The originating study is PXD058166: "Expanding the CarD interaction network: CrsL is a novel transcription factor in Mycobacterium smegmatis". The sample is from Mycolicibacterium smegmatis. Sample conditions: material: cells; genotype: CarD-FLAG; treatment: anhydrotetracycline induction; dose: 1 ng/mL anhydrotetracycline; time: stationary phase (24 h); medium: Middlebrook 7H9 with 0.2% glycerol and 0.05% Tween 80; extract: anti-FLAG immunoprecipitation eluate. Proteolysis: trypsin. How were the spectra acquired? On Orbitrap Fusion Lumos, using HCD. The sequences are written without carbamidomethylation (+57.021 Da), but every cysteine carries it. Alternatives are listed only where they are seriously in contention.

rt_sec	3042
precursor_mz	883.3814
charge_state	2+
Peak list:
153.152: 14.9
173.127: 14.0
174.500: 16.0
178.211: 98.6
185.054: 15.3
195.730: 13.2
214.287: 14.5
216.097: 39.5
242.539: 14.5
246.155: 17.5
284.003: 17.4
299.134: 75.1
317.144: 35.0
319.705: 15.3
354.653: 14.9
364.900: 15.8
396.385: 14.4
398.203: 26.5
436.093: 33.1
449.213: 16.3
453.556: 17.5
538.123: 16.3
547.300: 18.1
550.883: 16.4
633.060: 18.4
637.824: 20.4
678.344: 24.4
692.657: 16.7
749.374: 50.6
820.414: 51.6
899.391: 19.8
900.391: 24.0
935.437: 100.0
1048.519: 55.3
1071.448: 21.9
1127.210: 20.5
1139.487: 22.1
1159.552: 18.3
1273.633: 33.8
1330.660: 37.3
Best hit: CDCGPQLDAAMAMVAR [0.99]
Modified residues: only the fixed ones; Error: +3.8 ppm; Intensity explained: 39%; Source protein: Riboflavin biosynthesis protein RibBA (ribAB, I7GAE8); Position in protein: 275-290; Taxon: Mycolicibacterium smegmatis
Assignments: 246.155 (y2), 547.300 (y5), 678.344 (y6), 749.374 (y7), 820.414 (y8), 935.437 (y9), 1048.519 (y10), 1273.633 (y12), 1330.660 (y13), 436.093 (b3), 1159.552 (y11-NH3)